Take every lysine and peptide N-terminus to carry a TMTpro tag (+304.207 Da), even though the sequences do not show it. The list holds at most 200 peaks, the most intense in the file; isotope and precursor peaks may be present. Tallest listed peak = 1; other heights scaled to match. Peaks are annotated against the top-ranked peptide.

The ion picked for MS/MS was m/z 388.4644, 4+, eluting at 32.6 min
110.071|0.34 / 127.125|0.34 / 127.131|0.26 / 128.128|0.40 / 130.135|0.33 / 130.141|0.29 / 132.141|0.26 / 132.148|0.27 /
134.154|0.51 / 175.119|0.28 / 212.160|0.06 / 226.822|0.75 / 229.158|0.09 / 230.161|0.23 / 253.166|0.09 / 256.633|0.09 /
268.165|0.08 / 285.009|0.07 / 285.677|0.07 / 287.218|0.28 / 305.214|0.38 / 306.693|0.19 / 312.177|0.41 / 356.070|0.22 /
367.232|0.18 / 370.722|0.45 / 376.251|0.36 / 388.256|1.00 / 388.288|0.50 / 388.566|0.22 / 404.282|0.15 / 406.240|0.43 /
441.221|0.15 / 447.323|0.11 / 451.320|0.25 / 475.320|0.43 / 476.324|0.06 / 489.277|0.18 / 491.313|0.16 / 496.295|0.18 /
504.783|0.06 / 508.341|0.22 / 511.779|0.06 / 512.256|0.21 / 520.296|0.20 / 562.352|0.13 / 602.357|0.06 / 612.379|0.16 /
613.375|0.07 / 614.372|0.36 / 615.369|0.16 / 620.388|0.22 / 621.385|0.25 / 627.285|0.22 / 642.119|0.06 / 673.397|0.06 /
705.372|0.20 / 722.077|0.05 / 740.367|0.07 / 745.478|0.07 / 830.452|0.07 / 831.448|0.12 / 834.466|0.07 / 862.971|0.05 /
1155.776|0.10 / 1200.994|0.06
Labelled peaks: 175.119 = y1, 312.177 = y2, 441.221 = y3, 512.256 = y4, 256.633 = y4++, 627.285 = y5, 740.367 = y6, 376.251 = b1, 475.320 = b2, 612.379 = b3, 306.693 = b3++, 370.722 = b4++, 406.240 = b5++, 520.296 = b7++, 511.779 = b7-NH3++, 447.323 = a2, 110.071 = imm(H), 305.214 = cleaved tag, 127.125 = reporter, 127.131 = reporter, 128.128 = reporter, 130.135 = reporter, 130.141 = reporter, 132.141 = reporter, 132.148 = reporter, 134.154 = reporter, 476.324 = b2 isotope
Proposed sequence: AVHQALDAEHR (firm)
Mods: only the fixed ones | Formula: C60[13C]7H108N20[15N]2O20 | Precursor error: -0.1 ppm | Share of listed intensity explained: 50% | Cleavages seen: 10 of 10 | Neutral mass: 1549.828 Da | Stretches of unproven order: none

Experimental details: Digestion protease: trypsin. MS used: Orbitrap Fusion Lumos.